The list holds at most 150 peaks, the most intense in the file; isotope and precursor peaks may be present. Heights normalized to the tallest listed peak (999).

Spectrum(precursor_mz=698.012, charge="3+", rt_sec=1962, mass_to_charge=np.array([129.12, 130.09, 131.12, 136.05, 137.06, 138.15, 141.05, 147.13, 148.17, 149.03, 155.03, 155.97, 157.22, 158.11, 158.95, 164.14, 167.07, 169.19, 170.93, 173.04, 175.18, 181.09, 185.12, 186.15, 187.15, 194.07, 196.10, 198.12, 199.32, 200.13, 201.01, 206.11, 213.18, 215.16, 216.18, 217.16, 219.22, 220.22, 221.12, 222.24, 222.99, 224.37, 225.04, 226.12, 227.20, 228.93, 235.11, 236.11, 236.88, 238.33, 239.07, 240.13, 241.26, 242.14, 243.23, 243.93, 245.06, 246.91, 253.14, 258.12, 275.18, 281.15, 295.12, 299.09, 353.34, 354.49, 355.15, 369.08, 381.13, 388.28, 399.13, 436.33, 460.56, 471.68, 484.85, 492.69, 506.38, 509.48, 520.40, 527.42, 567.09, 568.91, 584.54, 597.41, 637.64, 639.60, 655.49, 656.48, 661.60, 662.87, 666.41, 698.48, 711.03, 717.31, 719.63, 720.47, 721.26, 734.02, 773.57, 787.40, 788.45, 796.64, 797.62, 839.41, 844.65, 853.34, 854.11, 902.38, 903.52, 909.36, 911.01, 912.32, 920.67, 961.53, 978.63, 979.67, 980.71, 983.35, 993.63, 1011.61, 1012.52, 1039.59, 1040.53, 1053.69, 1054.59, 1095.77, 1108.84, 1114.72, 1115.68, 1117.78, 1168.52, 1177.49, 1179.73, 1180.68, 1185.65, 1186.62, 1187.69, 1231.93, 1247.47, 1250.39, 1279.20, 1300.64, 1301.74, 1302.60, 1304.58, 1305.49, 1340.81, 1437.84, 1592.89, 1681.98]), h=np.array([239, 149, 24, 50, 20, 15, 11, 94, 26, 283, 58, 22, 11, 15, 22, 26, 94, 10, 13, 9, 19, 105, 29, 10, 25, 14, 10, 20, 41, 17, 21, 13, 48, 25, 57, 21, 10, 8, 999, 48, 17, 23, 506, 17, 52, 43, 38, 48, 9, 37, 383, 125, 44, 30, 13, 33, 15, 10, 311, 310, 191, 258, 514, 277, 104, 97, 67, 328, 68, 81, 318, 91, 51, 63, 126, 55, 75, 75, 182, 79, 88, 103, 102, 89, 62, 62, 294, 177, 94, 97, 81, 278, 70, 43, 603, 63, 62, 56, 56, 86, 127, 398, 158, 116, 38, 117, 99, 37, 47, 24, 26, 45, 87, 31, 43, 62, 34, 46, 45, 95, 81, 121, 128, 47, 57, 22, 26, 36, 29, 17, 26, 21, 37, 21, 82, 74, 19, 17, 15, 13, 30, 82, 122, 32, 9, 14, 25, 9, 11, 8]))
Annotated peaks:
147.13	y1 +K
275.18	y2 +Q
388.28	y3 +I
655.49	y6 +PGL
1053.69	y10
527.42	y10(2+)
920.67	y17(2+)
253.14	b2 +HD
436.33	b7(2+)
484.85	b8(2+) +P
1039.59	b9 +A
520.40	b9(2+)
568.91	b10(2+) +P
597.41	b11(2+) +G
719.63	b13(2+) +ED
796.64	b15(2+) +PG
129.12	y1-H2O
258.12	y2-NH3
235.11	b2-H2O
787.40	b15-H2O(2+)
225.04	a2
853.34	b7-H2O or b16(2+)
136.05	Imm-Y
Match: HDANNRYPAPGEDPGLIQK
Confidence: confident, 99%
PTMs: none
Elemental formula: C90H138N28O30
Calculated monoisotopic mass: 2091.0134 Da
From protein: glucan endo-1,6-beta-glucosidase (FOXG_02921, A0A0J9UID5)
Protein positions: 240-258
Species: Fusarium oxysporum
Neutral mass: 2091.014 Da
Residues whose order the peaks leave open: H1-D2, A3-Y7, E12-D13, P14-G15

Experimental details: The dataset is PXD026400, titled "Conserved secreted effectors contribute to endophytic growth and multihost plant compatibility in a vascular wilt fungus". This sample is of Fusarium oxysporum f. sp. lycopersici 4287 origin. Sample details: strain: 4287; extract: secreted proteins, 3 kDa cutoff concentrate, in-gel trypsin digest. Cleaved with trypsin. Run on LTQ Orbitrap Elite. Expect fragment mass errors of up to 0.5 m/z.